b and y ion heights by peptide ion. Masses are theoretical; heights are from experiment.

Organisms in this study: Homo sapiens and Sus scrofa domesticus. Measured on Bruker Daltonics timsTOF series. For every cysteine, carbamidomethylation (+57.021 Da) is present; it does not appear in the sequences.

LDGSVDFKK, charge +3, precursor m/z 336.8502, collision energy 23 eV
390.716 (rel. 100) (y7++)
537.303 (rel. 88) (y4+)
422.276 (rel. 70) (y3+)
636.372 (rel. 66) (y5+)
780.425 (rel. 43) (y7+)
723.404 (rel. 42) (y6+)
373.172 (rel. 30) (b4+)

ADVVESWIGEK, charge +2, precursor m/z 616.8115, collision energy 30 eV
286.140 (rel. 100) (b3+)
719.372 (rel. 77) (y6+)
848.415 (rel. 71) (y7+)
947.483 (rel. 64) (y8+)
446.261 (rel. 53) (y4+)
333.177 (rel. 52) (y3+)
514.251 (rel. 34) (b5+)
601.283 (rel. 32) (b6+)
632.340 (rel. 31) (y5+)
1046.552 (rel. 30) (y9+)
385.208 (rel. 25) (b4+)
787.362 (rel. 25) (b7+)

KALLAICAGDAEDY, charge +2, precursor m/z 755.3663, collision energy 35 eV
426.307 (rel. 100) (b4+)
770.459 (rel. 75) (b7+)
497.188 (rel. 63) (y4+)
497.345 (rel. 56) (b5+)
610.429 (rel. 54) (b6+)
669.236 (rel. 47) (y6+)
426.151 (rel. 44) (y3+)
1213.625 (rel. 43) (b12+)
740.273 (rel. 42) (y7+)
841.496 (rel. 41) (b8+)
1013.388 (rel. 39) (y9+)
1084.582 (rel. 35) (b11+)
1013.545 (rel. 32) (b10+)
900.304 (rel. 28) (y8+)
1328.651 (rel. 19) (b13+)

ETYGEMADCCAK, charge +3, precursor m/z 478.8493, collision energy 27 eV
653.238 (rel. 100) (y5+)
378.181 (rel. 58) (y3+)
724.275 (rel. 48) (y6+)
451.182 (rel. 30) (b4+)
362.641 (rel. 24) (y6++)
711.265 (rel. 23) (b6+)
653.249 (rel. 21) (y11++)
394.161 (rel. 17) (b3+)
855.316 (rel. 16) (y7+)
580.225 (rel. 15) (b5+)
984.358 (rel. 9) (y8+)
1041.380 (rel. 6) (y9+)
538.211 (rel. 4) (y4+)

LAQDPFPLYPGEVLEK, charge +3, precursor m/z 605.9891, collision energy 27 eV
467.748 (rel. 100) (y8++)
428.214 (rel. 92) (b4+)
752.390 (rel. 86) (y13++)
389.239 (rel. 70) (y3+)
769.388 (rel. 68) (b7+)
934.488 (rel. 64) (y8+)
694.877 (rel. 56) (y12++)
525.267 (rel. 49) (b5+)
488.308 (rel. 45) (y4+)
674.372 (rel. 42) (y6+)
882.472 (rel. 39) (b8+)
386.216 (rel. 36) (y7++)
771.425 (rel. 36) (y7+)
1045.535 (rel. 32) (b9+)
1047.572 (rel. 28) (y9+)
672.335 (rel. 21) (b6+)
816.419 (rel. 19) (y14++)
1144.625 (rel. 17) (y10+)

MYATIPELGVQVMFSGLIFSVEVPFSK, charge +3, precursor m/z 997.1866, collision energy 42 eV
478.266 (rel. 100) (y4+)
580.280 (rel. 98) (b5+)
1205.640 (rel. 70) (y22++)
919.459 (rel. 66) (b8+)
577.334 (rel. 63) (y5+)
806.375 (rel. 52) (b7+)
366.148 (rel. 49) (b3+)
706.377 (rel. 46) (y6+)
1302.676 (rel. 43) (b12+)
381.213 (rel. 41) (y3+)
805.445 (rel. 40) (y7+)
892.477 (rel. 39) (y8+)
1075.549 (rel. 35) (b10+)
467.196 (rel. 32) (b4+)
1409.767 (rel. 32) (y13+)
1039.546 (rel. 28) (y9+)
677.333 (rel. 17) (b6+)
1152.630 (rel. 9) (y10+)